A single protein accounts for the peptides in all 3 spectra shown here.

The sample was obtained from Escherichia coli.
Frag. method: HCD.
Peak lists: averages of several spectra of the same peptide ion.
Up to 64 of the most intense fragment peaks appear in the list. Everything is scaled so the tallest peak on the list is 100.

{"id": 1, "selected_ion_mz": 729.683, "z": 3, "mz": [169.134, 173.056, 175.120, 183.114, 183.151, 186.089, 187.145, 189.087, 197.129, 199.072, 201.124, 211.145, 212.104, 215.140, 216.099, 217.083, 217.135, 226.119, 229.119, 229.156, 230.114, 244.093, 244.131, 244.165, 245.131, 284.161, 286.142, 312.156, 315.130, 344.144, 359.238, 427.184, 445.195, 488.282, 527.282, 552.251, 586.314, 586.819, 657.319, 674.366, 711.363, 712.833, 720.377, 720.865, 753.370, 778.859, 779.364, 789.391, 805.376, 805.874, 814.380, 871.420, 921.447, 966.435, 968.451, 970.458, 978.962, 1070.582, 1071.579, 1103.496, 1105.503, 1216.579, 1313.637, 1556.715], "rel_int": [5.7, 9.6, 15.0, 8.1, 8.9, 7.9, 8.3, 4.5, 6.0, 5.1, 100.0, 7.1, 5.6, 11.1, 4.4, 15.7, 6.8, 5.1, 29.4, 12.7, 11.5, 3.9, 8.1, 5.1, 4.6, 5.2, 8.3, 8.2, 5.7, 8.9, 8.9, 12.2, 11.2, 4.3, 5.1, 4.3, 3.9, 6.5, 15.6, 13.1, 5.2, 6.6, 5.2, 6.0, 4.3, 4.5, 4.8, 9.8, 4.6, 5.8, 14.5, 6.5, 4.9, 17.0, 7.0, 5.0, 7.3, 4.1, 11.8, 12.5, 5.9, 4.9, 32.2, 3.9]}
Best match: DLDTIANEPLHY[+15.9949]DWEALR (very strong)
Peaks accounted for:
201.124	a2
229.119	b2
175.120	y1
674.366	y5
427.184	b4-18
445.195	b4
789.391	y6
344.144	b3
359.238	y3
968.451	y7
1105.503	y8
315.130	int(ANE)
488.282	y4

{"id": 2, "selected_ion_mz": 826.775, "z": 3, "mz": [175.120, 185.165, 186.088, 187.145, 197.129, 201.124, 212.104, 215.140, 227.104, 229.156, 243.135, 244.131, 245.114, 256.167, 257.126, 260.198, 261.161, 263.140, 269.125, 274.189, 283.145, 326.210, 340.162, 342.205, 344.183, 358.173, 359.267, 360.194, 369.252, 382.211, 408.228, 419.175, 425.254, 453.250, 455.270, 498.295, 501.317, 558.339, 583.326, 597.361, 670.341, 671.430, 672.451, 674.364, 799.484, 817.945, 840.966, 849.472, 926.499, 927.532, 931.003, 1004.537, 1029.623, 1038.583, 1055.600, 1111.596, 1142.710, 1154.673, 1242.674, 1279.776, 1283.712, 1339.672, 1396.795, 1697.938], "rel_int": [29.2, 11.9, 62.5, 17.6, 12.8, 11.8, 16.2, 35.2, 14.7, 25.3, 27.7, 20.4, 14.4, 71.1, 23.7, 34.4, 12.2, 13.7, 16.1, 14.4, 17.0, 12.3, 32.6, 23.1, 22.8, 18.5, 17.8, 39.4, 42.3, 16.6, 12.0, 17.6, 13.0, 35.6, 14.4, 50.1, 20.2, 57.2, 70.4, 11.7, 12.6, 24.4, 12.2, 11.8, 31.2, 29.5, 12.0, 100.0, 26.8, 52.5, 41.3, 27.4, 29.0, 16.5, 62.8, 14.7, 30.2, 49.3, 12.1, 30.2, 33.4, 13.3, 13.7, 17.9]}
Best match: GGAATLFYPMW[+3.9949]HLEVESLLVLK (very strong)
Peaks accounted for:
849.472	y14^2
186.088	b3
931.003	y15^2
453.250	b6-18
260.198	y2
340.162	b5-18
1142.710	y10
1279.776	y11
1029.623	y9
1004.537	y16^2
257.126	b4
342.205	int(LEV)
244.131	int(AAT)
358.173	b5
1697.938	y14
359.267	y3
419.175	int(PMW[+3.9949])
1111.596	y18^2
840.966	y14-17^2

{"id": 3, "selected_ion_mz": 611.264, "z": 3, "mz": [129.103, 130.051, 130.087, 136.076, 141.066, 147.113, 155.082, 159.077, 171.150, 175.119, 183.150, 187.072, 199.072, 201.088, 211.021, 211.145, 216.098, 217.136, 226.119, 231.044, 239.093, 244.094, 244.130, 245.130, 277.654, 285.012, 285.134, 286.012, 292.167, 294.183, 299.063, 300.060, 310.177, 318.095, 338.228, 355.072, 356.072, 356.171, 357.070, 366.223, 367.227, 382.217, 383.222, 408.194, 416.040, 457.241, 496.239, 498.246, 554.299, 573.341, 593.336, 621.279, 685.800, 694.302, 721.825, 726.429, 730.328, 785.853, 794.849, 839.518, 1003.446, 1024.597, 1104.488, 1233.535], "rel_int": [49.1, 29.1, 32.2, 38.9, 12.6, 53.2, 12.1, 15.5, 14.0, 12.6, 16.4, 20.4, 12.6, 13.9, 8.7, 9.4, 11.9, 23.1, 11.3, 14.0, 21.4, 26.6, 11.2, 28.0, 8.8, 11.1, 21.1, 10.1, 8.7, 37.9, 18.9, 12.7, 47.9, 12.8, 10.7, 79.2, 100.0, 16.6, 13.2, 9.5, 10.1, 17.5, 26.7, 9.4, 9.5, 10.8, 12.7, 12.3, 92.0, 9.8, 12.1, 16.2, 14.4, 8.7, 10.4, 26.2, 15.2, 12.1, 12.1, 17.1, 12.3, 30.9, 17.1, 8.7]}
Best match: GGEAFHTGC[+305.0682]IPFYK (very strong)
Peaks accounted for:
554.299	y4
147.113	y1
129.103	y1-18
310.177	y2
136.076	Imm-Y
130.087	y1-17
244.094	b3
356.171	int(AFH)
685.800	y9^2
794.849	y11^2
785.853	y11-18^2
216.098	a3
408.194	int(PFY)
277.654	y4^2
292.167	y2-18
1233.535	y8

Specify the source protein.
Ribonucleoside-diphosphate reductase 1 subunit alpha (nrdA, P00452).

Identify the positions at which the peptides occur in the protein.
GGEAFHTGCIPFYK (270-283), GGAATLFYPMWHLEVESLLVLK (299-320), DLDTIANEPLHYDWEALR (586-603).

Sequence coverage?
A total of 54 of 761 residues (7%).